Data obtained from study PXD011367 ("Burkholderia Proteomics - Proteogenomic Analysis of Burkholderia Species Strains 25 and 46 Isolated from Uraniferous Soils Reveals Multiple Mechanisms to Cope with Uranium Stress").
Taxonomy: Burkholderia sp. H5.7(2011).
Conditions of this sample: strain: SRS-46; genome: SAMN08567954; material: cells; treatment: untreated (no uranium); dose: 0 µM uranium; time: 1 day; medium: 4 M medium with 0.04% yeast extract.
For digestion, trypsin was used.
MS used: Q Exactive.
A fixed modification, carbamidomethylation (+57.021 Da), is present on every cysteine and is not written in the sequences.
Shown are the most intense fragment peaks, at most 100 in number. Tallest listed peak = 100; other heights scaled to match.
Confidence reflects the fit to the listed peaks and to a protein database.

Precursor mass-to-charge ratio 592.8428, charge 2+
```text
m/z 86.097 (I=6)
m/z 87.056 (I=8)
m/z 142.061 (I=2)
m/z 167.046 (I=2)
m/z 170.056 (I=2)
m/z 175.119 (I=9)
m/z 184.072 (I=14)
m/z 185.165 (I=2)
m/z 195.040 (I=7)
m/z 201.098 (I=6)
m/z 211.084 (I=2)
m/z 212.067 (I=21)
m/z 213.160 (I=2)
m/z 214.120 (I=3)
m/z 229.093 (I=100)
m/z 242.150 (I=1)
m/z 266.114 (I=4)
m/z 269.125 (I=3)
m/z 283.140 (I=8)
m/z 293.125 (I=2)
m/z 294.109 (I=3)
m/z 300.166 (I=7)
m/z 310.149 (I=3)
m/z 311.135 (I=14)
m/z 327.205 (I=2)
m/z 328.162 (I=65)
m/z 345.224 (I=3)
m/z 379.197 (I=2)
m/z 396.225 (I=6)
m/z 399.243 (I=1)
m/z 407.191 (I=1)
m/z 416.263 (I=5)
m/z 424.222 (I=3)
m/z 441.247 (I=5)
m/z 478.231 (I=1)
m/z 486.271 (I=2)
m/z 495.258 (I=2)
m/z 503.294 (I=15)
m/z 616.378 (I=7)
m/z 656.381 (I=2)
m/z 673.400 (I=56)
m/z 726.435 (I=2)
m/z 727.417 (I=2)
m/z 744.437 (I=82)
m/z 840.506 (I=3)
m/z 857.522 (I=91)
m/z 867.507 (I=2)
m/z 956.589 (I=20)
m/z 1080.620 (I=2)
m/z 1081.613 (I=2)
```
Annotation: 175.12: y1 +R, 345.22: y3 +GL, 416.26: y4 +A, 503.29: y5 +S, 616.38: y6 +L, 673.40: y7 +G, 744.44: y8 +A, 857.52: y9 +L, 956.59: y10 +V, 229.09: b2 +NN, 328.16: b3 +V, 441.25: b4 +L, 486.27: y5-NH3, 727.42: y8-NH3, 211.08: b2-H2O, 212.07: b2-NH3, 310.15: b3-H2O, 311.14: b3-NH3, 424.22: b4-NH3, 495.26: b5-NH3, 87.06: a1, 201.10: a2, 300.17: a3, 185.17: internal VL-CO, 213.16: internal VL, 214.12: internal NV, 242.15: internal LAG, 327.21: internal NVL, 86.10: immonium L/I
Peptide call: NNVLAGLSAGLR (99%)
PTMs: none | Theoretical neutral mass: 1183.6673 Da | Error: +3.1 ppm | Bonds covered: 9 of 11 | Protein match: Malate synthase G (glcB, A0A8I1APY6)